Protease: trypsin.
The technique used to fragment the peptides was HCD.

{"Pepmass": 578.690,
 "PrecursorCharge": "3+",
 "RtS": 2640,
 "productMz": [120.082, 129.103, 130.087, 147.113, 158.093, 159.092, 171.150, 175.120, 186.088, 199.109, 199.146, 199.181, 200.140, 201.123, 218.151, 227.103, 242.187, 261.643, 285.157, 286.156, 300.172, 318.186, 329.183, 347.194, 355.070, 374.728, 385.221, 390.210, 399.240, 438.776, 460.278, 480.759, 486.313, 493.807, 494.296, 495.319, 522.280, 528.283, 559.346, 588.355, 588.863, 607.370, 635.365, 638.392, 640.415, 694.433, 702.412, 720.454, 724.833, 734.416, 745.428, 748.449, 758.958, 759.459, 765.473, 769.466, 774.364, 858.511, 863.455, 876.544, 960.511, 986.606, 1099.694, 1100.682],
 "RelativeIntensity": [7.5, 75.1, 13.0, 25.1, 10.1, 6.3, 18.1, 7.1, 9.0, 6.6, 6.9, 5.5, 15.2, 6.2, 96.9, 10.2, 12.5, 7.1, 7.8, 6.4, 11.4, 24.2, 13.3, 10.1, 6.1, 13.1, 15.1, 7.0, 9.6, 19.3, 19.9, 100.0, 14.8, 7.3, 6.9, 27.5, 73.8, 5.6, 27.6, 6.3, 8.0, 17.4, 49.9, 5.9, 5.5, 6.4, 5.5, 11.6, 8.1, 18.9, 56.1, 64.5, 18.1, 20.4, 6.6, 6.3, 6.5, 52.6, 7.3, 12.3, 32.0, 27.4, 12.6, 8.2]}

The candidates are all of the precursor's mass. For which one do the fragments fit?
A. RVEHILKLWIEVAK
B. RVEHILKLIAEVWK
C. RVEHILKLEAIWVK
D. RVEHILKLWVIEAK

Choice D (RVEHILKLWVIEAK). Looking at matched b and y ions, we get 20 for A, 16 for B, 16 for C and 23 for D.

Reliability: 99%
Ions assigned: 129.103 = y1-H2O, 130.087 = y1-NH3, 147.113 = y1, 159.092 = W immonium, 200.140 = y2-H2O, 201.123 = y2-NH3, 218.151 = y2, 242.187 = int LK, 261.643 = b4++, 286.156 = int WV, 300.172 = int LW, 318.186 = b5++, 329.183 = y3-H2O, 347.194 = y3, 374.728 = b6++, 385.221 = b3, 399.240 = int LWV, 438.776 = b7++, 460.278 = y4, 486.313 = b8-H2O++, 493.807 = y8++, 495.319 = b8++, 522.280 = b4, 528.283 = int WVIE, 559.346 = y5, 588.355 = b9++, 607.370 = a5, 635.365 = b5, 694.433 = b11++, 720.454 = a6, 745.428 = y6, 748.449 = b6, 758.958 = b12++, 759.459 = b12++ 13C, 858.511 = y7, 876.544 = b7, 986.606 = y8, 1099.694 = y9